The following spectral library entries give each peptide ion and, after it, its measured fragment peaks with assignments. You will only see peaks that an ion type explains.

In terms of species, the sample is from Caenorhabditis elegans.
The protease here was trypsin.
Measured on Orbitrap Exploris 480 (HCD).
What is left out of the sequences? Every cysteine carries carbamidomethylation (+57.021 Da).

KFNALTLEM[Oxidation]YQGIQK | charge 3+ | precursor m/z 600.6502
pic 120.08 / 21 (imm. F), pic 129.10 / 100 (y1-H2O), pic 130.09 / 33 (y1-NH3), pic 136.07 / 64 (imm. Y), pic 147.11 / 66 (y1), pic 187.14 / 26 (LT-CO internal), pic 215.14 / 21 (LT internal), pic 258.14 / 28 (y2-NH3), pic 259.07 / 21 (EM[Oxidation]-H2O internal), pic 275.17 / 25 (y2)
pic 277.08 / 24 (EM[Oxidation] internal), pic 445.27 / 57 (y4), pic 556.31 / 20 (y5-NH3), pic 573.33 / 32 (y5), pic 574.33 / 37 (b5), pic 657.36 / 54 (b6-H2O), pic 675.38 / 59 (b6), pic 788.47 / 31 (b7), pic 883.42 / 46 (y7), pic 917.50 / 31 (b8)
Match probability: 99%

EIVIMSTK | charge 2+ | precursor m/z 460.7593
pic 129.10 / 45 (y1-H2O), pic 130.09 / 16 (y1-NH3), pic 147.11 / 46 (y1), pic 185.16 / 35 (IV-CO internal), pic 213.16 / 23 (IV internal), pic 215.14 / 95 (a2), pic 243.13 / 20 (b2), pic 248.16 / 38 (y2), pic 324.19 / 10 (b3-H2O), pic 335.19 / 48 (y3)
pic 448.23 / 12 (y4-H2O), pic 466.23 / 100 (y4), pic 561.31 / 16 (y5-H2O), pic 579.31 / 92 (y5), pic 678.38 / 90 (y6)
Match probability: 99%

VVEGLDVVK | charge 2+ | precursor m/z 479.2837
pic 129.10 / 6 (y1-H2O), pic 130.09 / 2 (y1-NH3), pic 147.11 / 8 (y1), pic 171.15 / 100 (a2), pic 199.14 / 29 (b2), pic 201.12 / 6 (VE-CO internal), pic 229.12 / 4 (VE internal), pic 246.18 / 7 (y2), pic 286.14 / 3 (VEG internal), pic 345.25 / 5 (y3)
pic 385.21 / 5 (b4), pic 415.18 / 5 (EGLD internal), pic 460.27 / 3 (y4), pic 613.31 / 6 (b6), pic 630.38 / 23 (y6), pic 741.42 / 13 (y7-H2O), pic 759.42 / 68 (y7), pic 858.49 / 16 (y8)
Match probability: 99%